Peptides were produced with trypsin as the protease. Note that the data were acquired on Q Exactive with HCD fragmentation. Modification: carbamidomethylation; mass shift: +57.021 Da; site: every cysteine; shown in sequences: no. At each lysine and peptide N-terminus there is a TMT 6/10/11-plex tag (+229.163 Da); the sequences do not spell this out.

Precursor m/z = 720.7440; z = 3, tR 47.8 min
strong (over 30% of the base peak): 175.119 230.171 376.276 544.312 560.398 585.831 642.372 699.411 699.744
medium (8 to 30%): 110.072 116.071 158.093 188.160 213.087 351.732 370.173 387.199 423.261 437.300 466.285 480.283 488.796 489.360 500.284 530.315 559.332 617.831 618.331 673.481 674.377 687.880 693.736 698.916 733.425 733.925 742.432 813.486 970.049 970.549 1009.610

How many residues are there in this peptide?
It has 14 residues.

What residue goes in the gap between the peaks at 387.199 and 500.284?
Peak-to-peak difference 113.085; matches leucine or isoleucine (L/I), residue mass 113.084.

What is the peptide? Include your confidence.
EKENQM(ox)LLSLLPDR
Conf.: almost certain, 99%
Next best: none close

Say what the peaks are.
158.093 -> y1-NH3, 175.119 -> y1, 230.171 -> intact tag, 370.173 -> y3-NH3, 387.199 -> y3, 423.261 -> b3^2+, 480.283 -> b4^2+, 500.284 -> y4, 544.312 -> b5^2+, 617.831 -> b6^2+, 618.331 -> b6^2+ isotope, 674.377 -> b7^2+, 699.411 -> precursor-CH4SO^3+, 699.744 -> precursor-CH4SO^3+ isotope, 813.486 -> y7, 1009.610 -> y9-CH4SO

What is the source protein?
N6-Methyl-AMP deaminase (Mapda, Q80SY6), residues 215 to 228; the same sequence is also encoded elsewhere (other genes: 1).